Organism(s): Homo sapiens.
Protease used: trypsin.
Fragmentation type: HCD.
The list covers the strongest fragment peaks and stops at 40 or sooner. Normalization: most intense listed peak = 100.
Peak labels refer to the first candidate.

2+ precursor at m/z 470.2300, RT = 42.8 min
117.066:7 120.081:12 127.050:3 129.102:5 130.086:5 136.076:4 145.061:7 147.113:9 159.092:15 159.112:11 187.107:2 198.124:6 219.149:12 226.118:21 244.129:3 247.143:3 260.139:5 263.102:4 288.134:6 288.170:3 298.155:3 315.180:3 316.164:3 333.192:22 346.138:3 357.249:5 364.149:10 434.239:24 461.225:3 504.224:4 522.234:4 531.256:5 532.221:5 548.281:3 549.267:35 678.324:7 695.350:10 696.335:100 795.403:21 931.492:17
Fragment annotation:
147.113 y1
333.192 y2
434.239 y3
549.267 y4
696.335 y5
795.403 y6
145.061 b2
244.129 b3
129.102 y1-H2O
130.086 y1-NH3
315.180 y2-H2O
316.164 y2-NH3
531.256 y4-H2O
678.324 y5-H2O
127.050 b2-H2O
226.118 b3-H2O
117.066 a2
461.225 precursor-H2O²⁺
159.112 int SV-CO
187.107 int SV
219.149 int VF-CO
247.143 int VF
260.139 int TW-CO
263.102 int FN(deam)
288.134 int TW
346.138 int FN(deam)T-H2O
364.149 int FN(deam)T
120.081 imm(F)
159.092 imm(W)
Top hit: GSVFN(deam)TWK, 99%
Formula: C44H62N10O13
Calculated mass: 938.4498 Da
Error: -4.6 ppm
Explained intensity: 85%
Measured neutral mass: 938.445 Da
Residues the ladder does not order: G1-S2